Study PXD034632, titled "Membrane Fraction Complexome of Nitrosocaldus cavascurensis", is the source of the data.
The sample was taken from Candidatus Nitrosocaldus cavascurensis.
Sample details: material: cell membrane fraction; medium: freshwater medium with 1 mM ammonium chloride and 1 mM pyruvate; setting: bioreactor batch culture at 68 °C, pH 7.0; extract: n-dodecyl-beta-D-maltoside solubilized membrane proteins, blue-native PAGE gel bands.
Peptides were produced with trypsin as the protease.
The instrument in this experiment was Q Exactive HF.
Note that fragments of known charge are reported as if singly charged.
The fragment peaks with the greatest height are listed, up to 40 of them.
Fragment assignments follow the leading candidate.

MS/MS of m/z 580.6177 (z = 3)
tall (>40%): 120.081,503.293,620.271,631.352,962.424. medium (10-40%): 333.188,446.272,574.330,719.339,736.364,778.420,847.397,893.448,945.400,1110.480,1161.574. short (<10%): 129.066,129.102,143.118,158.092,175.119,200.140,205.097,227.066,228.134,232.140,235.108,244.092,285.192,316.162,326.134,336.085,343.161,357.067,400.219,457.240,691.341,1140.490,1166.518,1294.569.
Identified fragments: F immonium 120.08 | GA internal 129.07 | y1-NH3 158.09 | y1 175.12 | VQ-CO internal 200.14 | FG internal 205.10 | VQ internal 228.13 | y2 232.14 | QD internal 244.09 | b3 285.19 | y3-NH3 316.16 | y3 333.19 | DGM[Dioxidation] internal 336.09 | VQD internal 343.16 | b4 400.22 | y4 446.27 | b5 457.24 | y5 503.29 | y6 574.33 | b6 620.27 | y7 631.35 | a7 691.34 | b7 719.34 | y8 778.42 | b8 847.40 | y9 893.45 | b9-NH3 945.40 | b9 962.42 | b11 1166.52 | b13 1294.57
Possible sequences: {"KGVDGM[Dioxidation]VQDFGAGITGR": "probable, 90%"}
Modified residues: dioxidation on M6
Elemental formula: C72H118N22O26S
Theoretical neutral mass: 1738.8308 Da
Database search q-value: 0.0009
Protein: Peptide/opine/nickel ABC uptake transporter, substrate-binding protein (NCAV_0776, A0A2K5AQR5)
Location: 355-371
Protein's organism: Candidatus Nitrosocaldus
Observed mass: 1738.831 Da
Order not fixed by the main ion series: K1-V3